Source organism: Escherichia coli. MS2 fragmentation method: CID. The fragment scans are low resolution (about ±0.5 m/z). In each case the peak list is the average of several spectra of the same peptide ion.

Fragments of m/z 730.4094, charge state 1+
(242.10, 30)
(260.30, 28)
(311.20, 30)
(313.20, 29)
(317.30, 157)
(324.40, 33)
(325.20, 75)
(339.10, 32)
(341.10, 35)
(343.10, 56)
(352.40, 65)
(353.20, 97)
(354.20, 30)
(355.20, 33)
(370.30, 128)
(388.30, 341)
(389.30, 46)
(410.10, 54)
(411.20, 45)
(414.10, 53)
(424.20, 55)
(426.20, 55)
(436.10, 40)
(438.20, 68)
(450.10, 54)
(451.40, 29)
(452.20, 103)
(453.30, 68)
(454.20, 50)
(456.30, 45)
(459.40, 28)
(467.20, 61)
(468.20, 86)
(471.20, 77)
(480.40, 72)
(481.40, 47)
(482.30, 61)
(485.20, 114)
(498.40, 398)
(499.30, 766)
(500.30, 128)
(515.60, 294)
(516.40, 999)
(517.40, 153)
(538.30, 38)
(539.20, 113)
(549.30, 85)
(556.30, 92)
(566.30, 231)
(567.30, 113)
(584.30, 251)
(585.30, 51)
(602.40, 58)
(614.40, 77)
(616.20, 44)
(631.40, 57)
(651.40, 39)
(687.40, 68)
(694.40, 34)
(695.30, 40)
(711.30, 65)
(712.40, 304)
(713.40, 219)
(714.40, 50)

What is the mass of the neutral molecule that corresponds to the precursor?
Computed: 729.402 Da. Method: (m/z − 1.00728) × 1.

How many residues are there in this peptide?
It contains 7 residues.

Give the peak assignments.
317.30 -> y_3 +GLK, 388.30 -> y_4 +A, 516.40 -> y_5 +Q, 584.30 -> b_6, 499.30 -> y_5-NH3, 566.30 -> b_6-H2O, 556.30 -> a_6, 712.40 -> prec-H2O, 389.30 -> y_4 13C, 500.30 -> y_5-NH3 13C, 517.40 -> y_5 13C, 567.30 -> b_6-H2O 13C, 585.30 -> b_6 13C

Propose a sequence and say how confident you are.
VDQAGLK
Estimated probability: 99%
Other candidates: none in contention